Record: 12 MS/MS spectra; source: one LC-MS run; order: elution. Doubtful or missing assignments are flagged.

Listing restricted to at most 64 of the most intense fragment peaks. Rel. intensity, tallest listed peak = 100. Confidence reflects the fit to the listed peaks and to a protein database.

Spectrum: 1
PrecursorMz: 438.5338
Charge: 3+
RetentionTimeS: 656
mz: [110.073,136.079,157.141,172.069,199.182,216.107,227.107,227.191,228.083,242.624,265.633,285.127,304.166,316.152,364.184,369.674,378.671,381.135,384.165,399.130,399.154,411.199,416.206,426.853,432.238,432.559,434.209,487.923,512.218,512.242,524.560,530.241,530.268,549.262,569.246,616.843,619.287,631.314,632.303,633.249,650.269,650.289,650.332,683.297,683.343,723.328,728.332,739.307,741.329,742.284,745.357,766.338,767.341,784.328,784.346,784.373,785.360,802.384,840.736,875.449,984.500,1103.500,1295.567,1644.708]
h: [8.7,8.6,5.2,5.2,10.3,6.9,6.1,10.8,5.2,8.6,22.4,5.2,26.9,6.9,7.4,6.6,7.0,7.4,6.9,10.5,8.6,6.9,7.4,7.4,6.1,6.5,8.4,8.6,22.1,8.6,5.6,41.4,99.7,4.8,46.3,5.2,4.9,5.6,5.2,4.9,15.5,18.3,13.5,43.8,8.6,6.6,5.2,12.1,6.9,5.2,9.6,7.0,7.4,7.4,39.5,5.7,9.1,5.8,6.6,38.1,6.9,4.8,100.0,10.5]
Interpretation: HNM(+15.99)IGNTPEER (99%)
Fragment matches: 530.27 -> y_4; 569.25 -> b_5; 683.30 -> b_6; 784.35 -> b_7; 304.17 -> y_2; 265.63 -> y_4++; 745.36 -> y_6; 785.36 -> y_7-NH3; 110.07 -> imm H; 399.15 -> b_3; 512.24 -> y_4-H2O; 381.14 -> b_3-H2O; 766.34 -> b_7-H2O; 384.17 -> b_7-NH3++; 316.15 -> y_5++; 802.38 -> y_7; 784.37 -> y_7-H2O; 631.31 -> y_5; 285.13 -> b_5++; 728.33 -> y_6-NH3

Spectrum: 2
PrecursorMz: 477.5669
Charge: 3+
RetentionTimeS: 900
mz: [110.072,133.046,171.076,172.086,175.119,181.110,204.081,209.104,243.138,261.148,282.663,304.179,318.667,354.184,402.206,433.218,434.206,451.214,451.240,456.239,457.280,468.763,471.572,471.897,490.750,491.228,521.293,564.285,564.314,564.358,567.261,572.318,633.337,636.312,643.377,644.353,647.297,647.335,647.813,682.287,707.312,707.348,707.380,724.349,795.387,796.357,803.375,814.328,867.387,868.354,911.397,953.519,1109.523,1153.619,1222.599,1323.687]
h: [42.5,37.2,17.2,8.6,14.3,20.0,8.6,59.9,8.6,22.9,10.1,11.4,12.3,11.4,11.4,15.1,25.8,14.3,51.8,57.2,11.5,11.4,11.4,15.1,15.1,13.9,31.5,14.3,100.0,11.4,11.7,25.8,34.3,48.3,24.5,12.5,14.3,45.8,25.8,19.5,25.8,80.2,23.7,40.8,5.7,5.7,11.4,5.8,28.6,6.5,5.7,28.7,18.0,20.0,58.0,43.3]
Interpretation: HALELC(+57.02)ADAM(+15.99)KR (99%)
Fragment matches: 564.31 -> b_5; 707.35 -> y_6; 209.10 -> b_2; 1222.60 -> y_10; 456.24 -> p-CH4SO+++; 451.24 -> b_4; 636.31 -> y_5; 110.07 -> imm H; 724.35 -> b_6; 521.29 -> y_4; 867.39 -> y_7; 572.32 -> y_5-CH4SO; 261.15 -> y_4++; 181.11 -> a_2; 1109.52 -> y_9; 433.22 -> b_4-H2O; 471.90 -> p-NH3+++; 175.12 -> y_1; 491.23 -> b_9++; 318.67 -> y_5++; 304.18 -> b_3-H2O; 354.18 -> y_6++; 471.57 -> p-H2O+++; 282.66 -> b_5++; 795.39 -> b_7

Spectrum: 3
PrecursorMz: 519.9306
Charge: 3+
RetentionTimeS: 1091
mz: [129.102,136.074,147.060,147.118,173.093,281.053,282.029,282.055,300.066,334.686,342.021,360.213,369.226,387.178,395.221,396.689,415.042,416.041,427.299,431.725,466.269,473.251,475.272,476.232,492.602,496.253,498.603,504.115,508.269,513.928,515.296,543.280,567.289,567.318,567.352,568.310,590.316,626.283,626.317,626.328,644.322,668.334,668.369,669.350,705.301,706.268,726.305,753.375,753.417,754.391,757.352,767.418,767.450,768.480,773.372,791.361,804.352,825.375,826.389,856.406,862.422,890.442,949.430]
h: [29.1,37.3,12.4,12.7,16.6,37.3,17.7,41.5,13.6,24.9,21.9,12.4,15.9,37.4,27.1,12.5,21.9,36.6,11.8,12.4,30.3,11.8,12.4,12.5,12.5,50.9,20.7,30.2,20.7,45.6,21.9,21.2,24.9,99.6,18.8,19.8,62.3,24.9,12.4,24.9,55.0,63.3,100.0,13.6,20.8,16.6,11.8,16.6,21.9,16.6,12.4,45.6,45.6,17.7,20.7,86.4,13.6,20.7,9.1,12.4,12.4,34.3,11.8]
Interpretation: KIEGDTM(+15.99)VTTATFK (90%)
Fragment matches: 668.37 -> y_6; 567.32 -> y_5; 791.36 -> b_7; 644.32 -> b_6; 496.25 -> b_9++; 513.93 -> p-H2O+++; 767.42 -> y_7; 387.18 -> b_7-H2O++; 890.44 -> b_8; 466.27 -> y_4; 129.10 -> y_1-H2O; 334.69 -> y_6++; 543.28 -> b_5; 498.60 -> p-CH4SO+++; 508.27 -> y_9++; 626.32 -> b_6-H2O

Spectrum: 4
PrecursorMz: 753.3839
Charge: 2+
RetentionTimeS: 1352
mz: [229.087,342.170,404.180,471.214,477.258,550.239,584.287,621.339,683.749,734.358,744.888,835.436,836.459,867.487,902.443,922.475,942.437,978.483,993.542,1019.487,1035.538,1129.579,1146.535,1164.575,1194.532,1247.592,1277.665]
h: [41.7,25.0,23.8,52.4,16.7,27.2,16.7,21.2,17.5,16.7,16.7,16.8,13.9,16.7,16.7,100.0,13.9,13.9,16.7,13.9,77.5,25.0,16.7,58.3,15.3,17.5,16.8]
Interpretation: NNLEISTLAQQM(+15.99)K (90%)
Fragment matches: 922.48 -> y_8; 1035.54 -> y_9; 1164.58 -> y_10; 471.21 -> b_4; 229.09 -> b_2; 342.17 -> b_3; 835.44 -> y_7; 1277.67 -> y_11; 584.29 -> b_5

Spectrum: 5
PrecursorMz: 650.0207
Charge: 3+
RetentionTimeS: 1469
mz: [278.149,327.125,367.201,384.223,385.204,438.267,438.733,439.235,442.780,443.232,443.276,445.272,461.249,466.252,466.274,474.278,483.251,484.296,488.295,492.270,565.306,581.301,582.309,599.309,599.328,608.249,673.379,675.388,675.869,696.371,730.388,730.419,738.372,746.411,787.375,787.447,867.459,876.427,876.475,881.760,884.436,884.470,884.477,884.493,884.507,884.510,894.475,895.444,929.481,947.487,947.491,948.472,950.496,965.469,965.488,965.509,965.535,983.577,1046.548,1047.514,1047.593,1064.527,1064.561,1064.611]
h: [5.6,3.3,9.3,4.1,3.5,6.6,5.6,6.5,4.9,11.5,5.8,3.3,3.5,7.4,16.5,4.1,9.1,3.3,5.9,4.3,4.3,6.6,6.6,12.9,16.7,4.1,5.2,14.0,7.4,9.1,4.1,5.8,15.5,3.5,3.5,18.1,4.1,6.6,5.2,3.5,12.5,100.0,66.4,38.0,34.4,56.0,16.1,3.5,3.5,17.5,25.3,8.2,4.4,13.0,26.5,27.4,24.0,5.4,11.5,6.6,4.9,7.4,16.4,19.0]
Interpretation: LGVNSQPPTAVPGGDLAQVK (90%)
Fragment matches: 884.48 -> y_9; 965.51 -> b_10; 947.49 -> b_10-H2O; 965.54 -> y_10-H2O; 1064.56 -> b_11; 894.48 -> b_9; 675.39 -> y_14++; 599.31 -> b_6; 1046.55 -> b_11-H2O; 367.20 -> b_4-NH3; 696.37 -> b_7; 948.47 -> b_10-NH3; 581.30 -> b_6-H2O; 730.42 -> y_7; 673.38 -> y_6; 492.27 -> y_10++; 384.22 -> b_4; 730.39 -> y_15-H2O++; 867.46 -> y_9-NH3; 445.27 -> y_4

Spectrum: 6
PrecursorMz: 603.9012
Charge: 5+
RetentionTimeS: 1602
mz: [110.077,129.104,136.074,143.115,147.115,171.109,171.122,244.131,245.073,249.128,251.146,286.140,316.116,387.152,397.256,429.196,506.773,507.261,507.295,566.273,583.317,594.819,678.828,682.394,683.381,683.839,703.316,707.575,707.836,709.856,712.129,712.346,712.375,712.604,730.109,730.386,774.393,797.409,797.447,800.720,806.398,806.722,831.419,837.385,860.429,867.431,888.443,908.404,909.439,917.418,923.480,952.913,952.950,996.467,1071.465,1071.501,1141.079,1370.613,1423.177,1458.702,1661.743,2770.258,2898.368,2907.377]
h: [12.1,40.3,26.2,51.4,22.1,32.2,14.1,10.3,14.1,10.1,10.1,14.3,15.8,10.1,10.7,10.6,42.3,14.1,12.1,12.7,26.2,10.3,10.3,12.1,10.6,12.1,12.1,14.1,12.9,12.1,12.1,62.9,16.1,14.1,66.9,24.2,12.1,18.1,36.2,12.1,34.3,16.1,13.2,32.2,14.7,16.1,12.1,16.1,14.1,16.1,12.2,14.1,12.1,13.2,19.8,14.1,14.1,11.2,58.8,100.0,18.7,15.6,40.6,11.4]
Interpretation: VADEAIHEAAYALDKYQDSKDVADHLK (99%)
Fragment matches: 1458.70 -> y_26++; 1423.18 -> y_25++; 143.12 -> a_2; 506.77 -> y_9++; 2898.37 -> y_26-H2O; 129.10 -> y_1-H2O; 806.40 -> y_21+++; 171.11 -> b_2; 136.07 -> imm Y; 583.32 -> y_5; 147.12 -> y_1; 797.41 -> y_7; 316.12 -> int(ADE); 286.14 -> b_3; 831.42 -> y_14++; 923.48 -> y_16++; 682.39 -> y_6; 709.86 -> y_12++; 397.26 -> y_3; 429.20 -> int(DEAI); 387.15 -> int(ADEA)

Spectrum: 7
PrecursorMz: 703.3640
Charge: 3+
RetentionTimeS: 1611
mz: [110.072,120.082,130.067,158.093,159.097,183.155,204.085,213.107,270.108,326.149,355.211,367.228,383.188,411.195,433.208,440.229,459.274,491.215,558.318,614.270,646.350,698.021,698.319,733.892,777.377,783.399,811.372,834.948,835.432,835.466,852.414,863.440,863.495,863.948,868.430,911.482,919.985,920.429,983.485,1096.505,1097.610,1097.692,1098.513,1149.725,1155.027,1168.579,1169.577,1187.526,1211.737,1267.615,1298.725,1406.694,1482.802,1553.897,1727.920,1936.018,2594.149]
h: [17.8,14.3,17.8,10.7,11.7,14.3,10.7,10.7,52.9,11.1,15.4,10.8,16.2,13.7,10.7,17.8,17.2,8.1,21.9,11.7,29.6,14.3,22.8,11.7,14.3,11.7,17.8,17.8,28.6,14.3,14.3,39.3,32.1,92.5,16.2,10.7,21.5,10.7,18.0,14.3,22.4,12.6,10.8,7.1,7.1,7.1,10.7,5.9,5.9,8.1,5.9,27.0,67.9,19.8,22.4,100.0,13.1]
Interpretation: DGPLGDAGQSITTSHIVNIGR (90%)
Fragment matches: 1936.02 -> y_19; 1482.80 -> y_14; 270.11 -> b_3; 863.44 -> y_17++; 1097.61 -> y_10; 919.99 -> y_18++; 110.07 -> imm H; 811.37 -> b_9; 834.95 -> y_16++; 459.27 -> y_4; 383.19 -> b_4; 158.09 -> y_1-NH3; 911.48 -> y_18-NH3++

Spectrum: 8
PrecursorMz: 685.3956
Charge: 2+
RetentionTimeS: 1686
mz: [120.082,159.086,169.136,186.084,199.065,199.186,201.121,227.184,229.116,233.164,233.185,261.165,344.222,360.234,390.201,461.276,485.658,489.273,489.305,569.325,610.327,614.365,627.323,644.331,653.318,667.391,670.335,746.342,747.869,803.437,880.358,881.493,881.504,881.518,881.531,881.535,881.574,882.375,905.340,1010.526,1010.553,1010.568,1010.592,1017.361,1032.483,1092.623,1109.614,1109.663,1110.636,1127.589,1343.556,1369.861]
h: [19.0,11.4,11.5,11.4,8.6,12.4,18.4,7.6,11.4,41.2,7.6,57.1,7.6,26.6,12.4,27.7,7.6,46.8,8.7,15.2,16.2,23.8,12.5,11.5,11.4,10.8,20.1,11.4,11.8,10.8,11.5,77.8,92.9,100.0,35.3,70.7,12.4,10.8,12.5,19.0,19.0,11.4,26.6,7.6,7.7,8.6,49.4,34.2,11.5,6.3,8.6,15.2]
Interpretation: IFVEPVASAIAPR (90%)
Fragment matches: 881.52 -> y_9; 261.17 -> b_2; 1109.61 -> y_11; 489.27 -> b_4; 233.16 -> a_2; 461.28 -> a_4; 360.23 -> b_3; 614.37 -> y_6; 120.08 -> imm F; 1010.57 -> y_10; 667.39 -> b_6-H2O; 1092.62 -> y_11-NH3

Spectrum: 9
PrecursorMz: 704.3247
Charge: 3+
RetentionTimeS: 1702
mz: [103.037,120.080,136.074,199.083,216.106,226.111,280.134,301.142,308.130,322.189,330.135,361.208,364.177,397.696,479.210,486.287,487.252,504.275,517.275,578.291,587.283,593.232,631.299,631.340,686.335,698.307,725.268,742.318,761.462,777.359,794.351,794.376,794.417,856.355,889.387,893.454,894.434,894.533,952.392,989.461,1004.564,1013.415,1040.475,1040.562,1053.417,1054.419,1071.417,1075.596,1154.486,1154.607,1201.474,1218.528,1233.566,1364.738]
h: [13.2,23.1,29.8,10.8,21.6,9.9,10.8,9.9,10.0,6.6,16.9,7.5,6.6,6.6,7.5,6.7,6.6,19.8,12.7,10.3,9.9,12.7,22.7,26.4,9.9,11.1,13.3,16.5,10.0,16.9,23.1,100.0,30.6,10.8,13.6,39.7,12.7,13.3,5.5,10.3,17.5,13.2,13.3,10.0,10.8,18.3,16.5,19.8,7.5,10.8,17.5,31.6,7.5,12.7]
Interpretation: TNNPEWNTNFVYNDINR (90%)
Fragment matches: 794.38 -> y_6; 893.45 -> y_7; 1218.53 -> b_10; 136.07 -> imm Y; 120.08 -> imm F; 1054.42 -> b_9-NH3; 1201.47 -> b_10-NH3; 330.14 -> b_3; 777.36 -> y_6-NH3; 742.32 -> b_6; 517.28 -> y_4; 698.31 -> p-H2O+++; 856.36 -> b_7; 397.70 -> y_6++

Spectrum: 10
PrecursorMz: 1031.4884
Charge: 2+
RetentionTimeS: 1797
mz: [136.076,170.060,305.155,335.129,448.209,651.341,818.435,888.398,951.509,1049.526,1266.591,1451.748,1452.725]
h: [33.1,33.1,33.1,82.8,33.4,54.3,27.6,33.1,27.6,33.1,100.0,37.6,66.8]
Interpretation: NGYLYGQGC(+57.02)VDALNNYIK (60%); something else (40%)
Fragment matches: 1266.59 -> y_11; 335.13 -> b_3; 651.34 -> y_5; 136.08 -> imm Y; 818.44 -> y_7-NH3

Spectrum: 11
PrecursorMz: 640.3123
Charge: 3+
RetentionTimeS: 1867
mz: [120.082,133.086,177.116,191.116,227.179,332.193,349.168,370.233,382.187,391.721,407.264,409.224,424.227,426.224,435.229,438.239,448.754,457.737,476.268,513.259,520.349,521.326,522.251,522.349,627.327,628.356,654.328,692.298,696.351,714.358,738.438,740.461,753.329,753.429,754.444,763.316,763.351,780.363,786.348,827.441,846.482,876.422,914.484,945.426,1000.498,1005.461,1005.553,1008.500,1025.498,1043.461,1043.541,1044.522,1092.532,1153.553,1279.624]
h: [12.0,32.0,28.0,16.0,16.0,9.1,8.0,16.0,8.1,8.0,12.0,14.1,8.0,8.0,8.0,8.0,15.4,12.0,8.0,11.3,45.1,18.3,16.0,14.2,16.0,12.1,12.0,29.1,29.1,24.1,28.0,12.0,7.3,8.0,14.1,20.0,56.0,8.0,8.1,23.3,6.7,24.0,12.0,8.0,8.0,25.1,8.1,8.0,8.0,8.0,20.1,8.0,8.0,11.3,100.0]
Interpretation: NRDGALSLSEIADC(+57.02)LER (90%)
Fragment matches: 763.35 -> y_6; 692.30 -> y_5; 696.35 -> b_7-H2O; 1005.46 -> y_8; 714.36 -> b_7; 876.42 -> y_7; 827.44 -> b_8; 522.25 -> b_10++; 627.33 -> b_6; 457.74 -> b_9++; 914.48 -> b_9; 513.26 -> b_10-H2O++; 349.17 -> b_7-NH3++; 1025.50 -> b_10-H2O

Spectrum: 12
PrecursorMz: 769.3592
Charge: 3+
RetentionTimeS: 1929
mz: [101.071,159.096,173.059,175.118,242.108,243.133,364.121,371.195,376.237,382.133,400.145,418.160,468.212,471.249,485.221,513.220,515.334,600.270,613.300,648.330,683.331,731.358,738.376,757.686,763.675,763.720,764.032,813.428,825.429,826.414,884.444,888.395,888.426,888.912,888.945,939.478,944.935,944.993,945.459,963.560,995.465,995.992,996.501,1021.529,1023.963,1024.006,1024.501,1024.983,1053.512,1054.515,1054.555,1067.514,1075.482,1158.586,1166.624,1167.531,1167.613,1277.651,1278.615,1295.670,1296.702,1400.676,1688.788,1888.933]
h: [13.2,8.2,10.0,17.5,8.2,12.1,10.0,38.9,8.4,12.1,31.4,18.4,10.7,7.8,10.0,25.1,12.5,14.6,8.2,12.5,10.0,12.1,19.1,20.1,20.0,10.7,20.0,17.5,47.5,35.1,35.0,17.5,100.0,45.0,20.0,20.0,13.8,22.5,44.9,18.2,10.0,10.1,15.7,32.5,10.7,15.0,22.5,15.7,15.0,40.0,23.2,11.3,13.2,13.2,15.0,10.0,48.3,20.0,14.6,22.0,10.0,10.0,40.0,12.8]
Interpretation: DGSGTISC(+57.02)QELHHALSSFGFR (99%)
Fragment matches: 888.43 -> y_15++; 1688.79 -> y_14; 371.20 -> int(QEL); 1021.53 -> y_9; 400.15 -> b_5-H2O; 1024.50 -> y_18++ isotope; 763.68 -> p-NH3+++; 418.16 -> b_5; 175.12 -> y_1; 813.43 -> y_7; 1024.01 -> y_18++; 600.27 -> b_7-H2O; 101.07 -> imm Q; 1158.59 -> y_10; 1888.93 -> y_16; 1067.51 -> y_19++; 173.06 -> b_2; 995.47 -> y_17++; 613.30 -> y_5

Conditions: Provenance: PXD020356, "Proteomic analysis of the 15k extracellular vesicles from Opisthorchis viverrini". The analysed material came from Opisthorchis viverrini. 15k EVs trypsin-shaved for surface peptides; sonicated to release cargo; pellet solubilised in Triton X-100/SDS for membrane proteins; SDS-PAGE in-gel digestion; Zip-Tip desalting; nanoLC C18 3-40% acetonitrile gradient; TripleTOF 6600 positive-mode IDA. Sample details: material: extracellular vesicles pelleting at 15,000 g (microvesicles); extract: EV cargo (luminal) proteins. Proteolysis was carried out with trypsin. The instrument used was TripleTOF 6600.